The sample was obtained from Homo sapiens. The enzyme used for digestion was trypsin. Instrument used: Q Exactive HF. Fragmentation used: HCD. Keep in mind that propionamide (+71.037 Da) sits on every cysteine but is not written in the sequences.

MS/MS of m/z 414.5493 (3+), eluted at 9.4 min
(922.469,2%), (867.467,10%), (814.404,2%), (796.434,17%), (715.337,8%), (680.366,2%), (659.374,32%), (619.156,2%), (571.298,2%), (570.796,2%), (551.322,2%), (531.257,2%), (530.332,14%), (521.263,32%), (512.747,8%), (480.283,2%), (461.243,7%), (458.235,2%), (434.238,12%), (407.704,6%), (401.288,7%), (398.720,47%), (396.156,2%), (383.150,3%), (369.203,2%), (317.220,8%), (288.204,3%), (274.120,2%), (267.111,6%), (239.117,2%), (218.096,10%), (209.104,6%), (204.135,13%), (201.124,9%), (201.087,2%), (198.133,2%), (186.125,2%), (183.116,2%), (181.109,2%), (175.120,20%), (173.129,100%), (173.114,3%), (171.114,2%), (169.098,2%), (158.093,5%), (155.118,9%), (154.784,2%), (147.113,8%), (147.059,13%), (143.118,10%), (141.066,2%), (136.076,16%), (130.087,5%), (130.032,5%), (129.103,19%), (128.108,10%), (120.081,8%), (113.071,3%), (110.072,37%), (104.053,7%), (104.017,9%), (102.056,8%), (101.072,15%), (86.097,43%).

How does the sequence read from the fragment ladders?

The 3+ precursor at m/z 414.5493 corresponds to a neutral mass of 1240.626 Da.

y ladder, read from the C-terminal end, beginning with water plus a proton (19.018):
y1 175.120: +156.102 = R
y2 288.204: +113.084 = L/I
y3 401.288: +113.084 = L/I
y4 530.332: +129.044 = E
y5 659.374: +129.042 = E
y6 796.434: +137.060 = H
y7 867.467: +71.033 = A
MH+ - last y ion: 374.17 = a gap, not read here

Combined: [374.17 Da]AHEELLR. These steps give only the mass of each gap. Mass does not tell L from I, so L stands for either.

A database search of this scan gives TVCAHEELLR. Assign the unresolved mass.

- TVC[+71.0371]: calculated 374.162, observed 374.17
Calculated mass 1240.623 Da; observed 1240.626 Da.

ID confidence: 0.99
Annotated peaks:
y1 +R: 175.120
y2 +L: 288.204
y3 +L: 401.288
y4 +E: 530.332
y5 +E: 659.374
y6 +H: 796.434
y6^2: 398.720
y7 +A: 867.467
y7^2: 434.238
y8^2 +C: 521.263
y9^2 +V: 570.796
b2 +TV: 201.124
y1-NH3: 158.093
y8-NH3^2: 512.747
b2-H2O: 183.116
a2: 173.129
internal AH-CO: 181.109
internal AH: 209.104
internal HE: 267.111
internal VC: 274.120
internal CAH: 383.150
imm. L/I: 86.097
imm. E: 102.056
imm. H: 110.072
y9^2 M+1: 571.298